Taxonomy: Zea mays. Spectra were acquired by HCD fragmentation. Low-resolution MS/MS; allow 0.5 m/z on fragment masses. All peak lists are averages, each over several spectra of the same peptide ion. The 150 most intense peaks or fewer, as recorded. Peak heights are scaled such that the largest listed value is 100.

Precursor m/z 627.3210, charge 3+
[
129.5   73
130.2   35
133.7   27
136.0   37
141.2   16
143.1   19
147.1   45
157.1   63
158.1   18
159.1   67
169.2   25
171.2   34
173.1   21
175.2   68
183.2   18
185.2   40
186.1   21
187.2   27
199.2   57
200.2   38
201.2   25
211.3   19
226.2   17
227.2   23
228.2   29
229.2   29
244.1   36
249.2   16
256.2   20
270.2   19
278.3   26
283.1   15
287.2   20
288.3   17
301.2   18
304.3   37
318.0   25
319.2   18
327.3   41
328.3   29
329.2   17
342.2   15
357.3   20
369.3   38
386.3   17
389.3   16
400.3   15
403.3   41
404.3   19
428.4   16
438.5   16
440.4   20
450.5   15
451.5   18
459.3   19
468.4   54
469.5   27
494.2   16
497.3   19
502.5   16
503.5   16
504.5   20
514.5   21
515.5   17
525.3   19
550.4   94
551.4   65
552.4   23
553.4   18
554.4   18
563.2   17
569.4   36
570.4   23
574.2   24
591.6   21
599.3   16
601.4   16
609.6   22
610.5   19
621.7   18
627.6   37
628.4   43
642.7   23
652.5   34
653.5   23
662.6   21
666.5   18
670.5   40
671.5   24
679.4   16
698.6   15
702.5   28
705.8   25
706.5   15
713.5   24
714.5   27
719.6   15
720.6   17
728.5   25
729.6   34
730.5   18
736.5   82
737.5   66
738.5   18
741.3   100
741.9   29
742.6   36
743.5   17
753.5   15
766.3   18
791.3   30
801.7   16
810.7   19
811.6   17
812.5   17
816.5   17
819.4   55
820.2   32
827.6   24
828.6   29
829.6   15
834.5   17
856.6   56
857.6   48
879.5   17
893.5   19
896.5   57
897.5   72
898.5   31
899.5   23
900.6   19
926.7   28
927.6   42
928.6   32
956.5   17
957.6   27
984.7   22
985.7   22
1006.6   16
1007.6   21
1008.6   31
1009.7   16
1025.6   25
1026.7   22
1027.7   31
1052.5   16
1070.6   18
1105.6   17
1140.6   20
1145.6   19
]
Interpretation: RVLVTTADQC[Carbamidomethyl]WFVER
ID confidence: almost certain
Mods: carbamidomethylation on C10
Monoisotopic mass: 1878.9411 Da
Matched intensity: 20%
Interpreted peaks: imm. W = 159.1 | y1 = 175.2 | b3++ = 185.2 | b2 = 256.2 | y2-NH3 = 287.2 | y2 = 304.3 | b3 = 369.3 | y3-NH3 = 386.3 | y3 = 403.3 | b4 = 468.4 | y4 = 550.4 | b5 = 569.4 | b6-H2O = 652.5 | b6 = 670.5 | y5 = 736.5 | b8 = 856.6 | y6-NH3 = 879.5 | y6 = 896.5 | b9 = 984.7